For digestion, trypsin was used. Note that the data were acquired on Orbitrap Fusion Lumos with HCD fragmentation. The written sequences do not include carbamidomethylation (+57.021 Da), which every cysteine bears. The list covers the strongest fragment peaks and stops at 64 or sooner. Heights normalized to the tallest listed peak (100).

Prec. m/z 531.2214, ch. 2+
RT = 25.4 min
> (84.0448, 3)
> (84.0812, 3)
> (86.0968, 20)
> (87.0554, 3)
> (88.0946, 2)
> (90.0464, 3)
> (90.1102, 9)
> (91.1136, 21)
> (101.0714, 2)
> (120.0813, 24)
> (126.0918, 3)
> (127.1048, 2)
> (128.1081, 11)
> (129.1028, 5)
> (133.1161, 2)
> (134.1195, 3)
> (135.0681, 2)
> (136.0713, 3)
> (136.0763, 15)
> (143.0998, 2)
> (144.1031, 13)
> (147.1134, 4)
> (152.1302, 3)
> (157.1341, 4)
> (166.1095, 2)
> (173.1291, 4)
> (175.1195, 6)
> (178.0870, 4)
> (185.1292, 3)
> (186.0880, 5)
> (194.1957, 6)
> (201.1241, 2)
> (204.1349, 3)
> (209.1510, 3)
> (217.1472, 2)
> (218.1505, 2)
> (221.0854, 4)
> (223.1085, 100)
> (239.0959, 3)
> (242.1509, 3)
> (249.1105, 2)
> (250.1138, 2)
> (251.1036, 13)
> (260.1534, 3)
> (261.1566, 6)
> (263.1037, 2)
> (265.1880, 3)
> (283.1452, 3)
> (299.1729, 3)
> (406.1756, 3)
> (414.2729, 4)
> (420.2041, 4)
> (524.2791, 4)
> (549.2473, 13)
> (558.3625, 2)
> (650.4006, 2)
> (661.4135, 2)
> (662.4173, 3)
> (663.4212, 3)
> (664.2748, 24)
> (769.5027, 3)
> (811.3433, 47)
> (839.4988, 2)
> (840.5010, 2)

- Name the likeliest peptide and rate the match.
  SYFDENMR [strong, 95%]

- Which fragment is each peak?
  84.0448 [immonium E-H2O] | 87.0554 [immonium N] | 120.0813 [immonium F] | 136.0763 [immonium Y] | 175.1195 [y(1)] | 223.1085 [a(2)] | 251.1036 [b(2)] | 263.1037 [int. FD] | 406.1756 [y(6)^2] | 420.2041 [y(3)] | 549.2473 [y(4)] | 664.2748 [y(5)] | 811.3433 [y(6)]

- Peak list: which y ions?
  y1, y3, y4, y5 and y6.

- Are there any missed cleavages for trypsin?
  The peptide contains none.

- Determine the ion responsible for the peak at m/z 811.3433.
  m/z 811.3433 is identified as y(6), representing the last 6 residues (FDENMR), charge 1+.

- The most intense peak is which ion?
  The peak at m/z 223.1085 is assigned to a(2), which represents the first 2 residues (SY), charge 1+, minus CO.